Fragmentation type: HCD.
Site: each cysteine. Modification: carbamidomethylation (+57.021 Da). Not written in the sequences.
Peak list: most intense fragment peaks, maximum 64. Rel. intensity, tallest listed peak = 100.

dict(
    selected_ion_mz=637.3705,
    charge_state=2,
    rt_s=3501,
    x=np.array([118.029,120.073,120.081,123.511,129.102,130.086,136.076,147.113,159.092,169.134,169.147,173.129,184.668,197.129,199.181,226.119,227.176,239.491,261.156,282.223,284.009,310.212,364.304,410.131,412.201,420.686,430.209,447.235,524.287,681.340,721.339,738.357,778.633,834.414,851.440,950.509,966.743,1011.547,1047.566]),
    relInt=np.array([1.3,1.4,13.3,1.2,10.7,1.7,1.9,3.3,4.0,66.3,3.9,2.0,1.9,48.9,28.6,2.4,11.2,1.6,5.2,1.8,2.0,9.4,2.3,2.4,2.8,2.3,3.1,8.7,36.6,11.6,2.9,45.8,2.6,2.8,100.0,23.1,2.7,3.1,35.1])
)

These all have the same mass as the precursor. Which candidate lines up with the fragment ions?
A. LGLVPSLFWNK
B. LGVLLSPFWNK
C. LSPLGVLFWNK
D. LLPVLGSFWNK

D = LLPVLGSFWNK. Count the b and y ions that match: 3 for A, 3 for B, 3 for C and 10 for D.

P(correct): 0.99
Peaks accounted for: y1 at 147.11; y2 at 261.16; y3 at 447.24; y5 at 681.34; y6 at 738.36; y7 at 851.44; y8 at 950.51; y9 at 1047.57; y9(2+) at 524.29; b2 at 227.18; y1-18 at 129.10; y1-17 at 130.09; y3-17 at 430.21; y6-17 at 721.34; y7-17 at 834.41; a2 at 199.18; PV-28 internal at 169.13; PV internal at 197.13; LPV internal at 310.21; immonium F at 120.08; immonium W at 159.09